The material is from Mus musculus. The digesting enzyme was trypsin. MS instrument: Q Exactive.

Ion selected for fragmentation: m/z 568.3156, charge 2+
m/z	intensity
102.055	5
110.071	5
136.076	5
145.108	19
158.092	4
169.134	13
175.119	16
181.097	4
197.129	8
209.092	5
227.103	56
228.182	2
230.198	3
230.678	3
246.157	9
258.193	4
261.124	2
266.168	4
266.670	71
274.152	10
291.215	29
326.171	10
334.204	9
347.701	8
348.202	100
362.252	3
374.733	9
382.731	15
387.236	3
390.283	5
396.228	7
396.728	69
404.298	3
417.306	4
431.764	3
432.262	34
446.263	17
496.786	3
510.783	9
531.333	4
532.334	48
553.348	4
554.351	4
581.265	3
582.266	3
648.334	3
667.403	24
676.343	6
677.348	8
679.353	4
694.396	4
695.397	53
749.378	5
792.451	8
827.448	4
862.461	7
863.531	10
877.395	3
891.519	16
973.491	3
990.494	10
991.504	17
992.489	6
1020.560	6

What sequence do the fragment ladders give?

The precursor appears at m/z 568.3156 with charge 2+; its neutral mass is 1134.617 Da.

b ladder, starting at 1.007 for a proton, read from the N-terminus:
b1 417.306: +416.299 = K(+144.10) with the terminal +144.10
b2 532.334: +115.028 = D
b3 695.397: +163.063 = Y
b4 792.451: +97.054 = P
b5 891.519: +99.068 = V
b6 1020.560: +129.041 = E
End of the b ladder to MH+ - H2O: 97.05 = P

Record: peptide (itraq4)-K(itraq4)DYPVEP, matched; mass 1134.616 Da, calculated.

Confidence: near certain, 98%
Ions assigned: 396.728 b4++, 227.103 y2-H2O+, 695.397 b3+, 532.334 b2+, 667.403 a3+, 145.108 cleaved tag, 446.263 b5++, 891.519 b5+, 326.171 y3-H2O+, 510.783 b6++, 792.451 b4+, 1020.560 b6+, 136.076 Imm-Y, 102.055 Imm-E, 417.306 b1+